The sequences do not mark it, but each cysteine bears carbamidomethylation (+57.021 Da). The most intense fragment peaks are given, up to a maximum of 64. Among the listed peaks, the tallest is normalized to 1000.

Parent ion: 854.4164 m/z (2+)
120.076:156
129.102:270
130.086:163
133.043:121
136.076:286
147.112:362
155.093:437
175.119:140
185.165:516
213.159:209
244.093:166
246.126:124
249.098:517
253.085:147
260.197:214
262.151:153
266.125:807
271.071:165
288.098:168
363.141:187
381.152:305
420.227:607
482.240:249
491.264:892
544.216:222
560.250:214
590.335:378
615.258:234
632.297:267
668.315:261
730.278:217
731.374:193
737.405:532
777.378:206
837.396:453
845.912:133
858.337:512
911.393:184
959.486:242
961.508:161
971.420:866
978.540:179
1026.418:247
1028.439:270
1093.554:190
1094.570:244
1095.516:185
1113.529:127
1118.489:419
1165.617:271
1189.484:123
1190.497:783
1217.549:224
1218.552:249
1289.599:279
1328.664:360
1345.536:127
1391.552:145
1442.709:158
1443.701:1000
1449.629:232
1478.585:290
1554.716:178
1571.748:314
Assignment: HQDYADQIFVACIK (prob. 0.90)
Molecular formula: C76H114N20O23S
Calculated monoisotopic mass: 1706.8086 Da
Error: +5.6 ppm
Matched intensity: 47%
Protein match: RNB domain-containing protein (SMACR_07544, A0A8S8ZWR5)
Measured neutral mass: 1706.818 Da
Order not fixed by the main ion series: H1-Q2, A5-D6
Annotated peaks: y1-H2O (129.10), y1-NH3 (130.09), immonium C(cam) (133.04), immonium Y (136.08), y1 (147.11), int(QD) (244.09), b2-NH3 (249.10), y2 (260.20), b2 (266.13), b3-H2O (363.14), b3 (381.15), y3 (420.23), y4 (491.26), b4 (544.22), y5 (590.34), b6 (730.28), y6 (737.41), b7 (858.34), y8-NH3 (961.51), b8 (971.42), y8 (978.54), b9 (1118.49), b10 (1217.55), b10 M+1 (1218.55), y12 (1442.71)

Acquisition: This one is from Sordaria macrospora. Sample details: strain: R19027 (wild type); genotype: wild type; genome: PRJNA391581; material: mycelium; time: 7 days; medium: BMM liquid medium; method: trypsin digestion, pH 8. The protease used was trypsin.